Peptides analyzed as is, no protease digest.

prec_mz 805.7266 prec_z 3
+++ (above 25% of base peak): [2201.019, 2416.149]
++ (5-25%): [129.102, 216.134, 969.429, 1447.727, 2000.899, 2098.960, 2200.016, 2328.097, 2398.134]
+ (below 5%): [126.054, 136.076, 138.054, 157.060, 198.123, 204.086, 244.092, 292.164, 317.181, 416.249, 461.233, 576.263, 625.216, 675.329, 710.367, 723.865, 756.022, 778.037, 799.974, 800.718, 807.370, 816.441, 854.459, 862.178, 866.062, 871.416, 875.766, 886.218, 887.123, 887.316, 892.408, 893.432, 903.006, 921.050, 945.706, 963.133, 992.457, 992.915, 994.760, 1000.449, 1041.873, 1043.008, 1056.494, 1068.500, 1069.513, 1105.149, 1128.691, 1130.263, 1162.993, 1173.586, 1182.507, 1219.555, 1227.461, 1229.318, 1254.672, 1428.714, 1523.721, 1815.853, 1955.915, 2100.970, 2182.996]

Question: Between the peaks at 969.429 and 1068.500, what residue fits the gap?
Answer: The peaks are 99.071 apart, matching valine (V) with residue mass 99.068.

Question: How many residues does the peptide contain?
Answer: 20 amino acid residues.

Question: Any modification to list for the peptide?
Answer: Modifications to report: none.

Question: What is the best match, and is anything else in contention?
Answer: SKTVGQYEYYKVYMVDKDQA
Reliability: firm

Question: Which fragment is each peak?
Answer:
461.233,y4
576.263,y5
675.329,y6
969.429,y8
1068.500,y9
1000.449,y16(2+)
2098.960,y17
2200.016,y18
2328.097,y19
216.134,b2
317.181,b3
416.249,b4
893.432,b8
1056.494,b9
1219.555,b10
723.865,b12(2+)
2182.996,y18-NH3
198.123,b2-H2O
292.164,b6-H2O(2+)
1428.714,b12-H2O
136.076,imm. Y

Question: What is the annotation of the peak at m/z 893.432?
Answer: m/z 893.432 is due to b8, that is, the first 8 residues (SKTVGQYE), charge 1+.